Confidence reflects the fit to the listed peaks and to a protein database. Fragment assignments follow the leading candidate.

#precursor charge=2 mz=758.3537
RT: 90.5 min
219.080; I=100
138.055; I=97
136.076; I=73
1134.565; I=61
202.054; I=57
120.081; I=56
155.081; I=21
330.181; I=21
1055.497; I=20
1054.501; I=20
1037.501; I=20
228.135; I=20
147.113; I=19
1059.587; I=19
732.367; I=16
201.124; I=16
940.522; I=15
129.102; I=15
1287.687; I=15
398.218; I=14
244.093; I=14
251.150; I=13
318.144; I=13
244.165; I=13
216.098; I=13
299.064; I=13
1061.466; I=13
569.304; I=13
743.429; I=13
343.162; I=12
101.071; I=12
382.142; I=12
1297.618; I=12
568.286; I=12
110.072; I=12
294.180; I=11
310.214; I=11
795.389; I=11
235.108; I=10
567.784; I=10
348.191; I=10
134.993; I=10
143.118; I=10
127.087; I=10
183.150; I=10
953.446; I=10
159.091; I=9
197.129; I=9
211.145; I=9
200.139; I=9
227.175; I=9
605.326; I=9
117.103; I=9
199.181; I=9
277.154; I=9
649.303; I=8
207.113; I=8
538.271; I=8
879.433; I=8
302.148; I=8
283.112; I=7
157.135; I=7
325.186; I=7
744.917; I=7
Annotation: 147.113 is y1 +K, 294.180 is y2 +F, 569.304 is y4 +FQ, 732.367 is y5 +Y, 879.433 is y6 +F, 1037.501 is y8 +GT, 1134.565 is y9 +P, 567.784 is y9^2, 1297.618 is y10 +Y, 219.080 is b2 +AM[Oxidation], 382.142 is b3 +Y, 129.102 is y1-H2O, 277.154 is y2-NH3, 155.081 is b2-CH4SO, 318.144 is b3-CH4SO, 101.071 is immonium Q, 120.081 is immonium F, 136.076 is immonium Y, 568.286 is y9^2+i
Suggested sequence: AM[Oxidation]YPGTFYFQFK
How sure: 99%
Could also be: none in contention
Modified residues: oxidation on M2
Elemental formula: C75H98N14O18S
Intensity explained: 43%
Bonds covered: 8 of 11
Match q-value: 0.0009
From protein: DNA dC->dU-editing enzyme APOBEC-3C (APOBEC3C, Q9NRW3)
Protein's organism: Homo sapiens

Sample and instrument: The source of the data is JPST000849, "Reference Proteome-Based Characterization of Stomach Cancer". Species of origin: Homo sapiens. Experimental condition: strain: SNU-1; material: cells; health: stomach cancer; fraction: fraction 7. Proteins were subjected to digestion with trypsin. Spectra were recorded on Q Exactive using HCD fragmentation.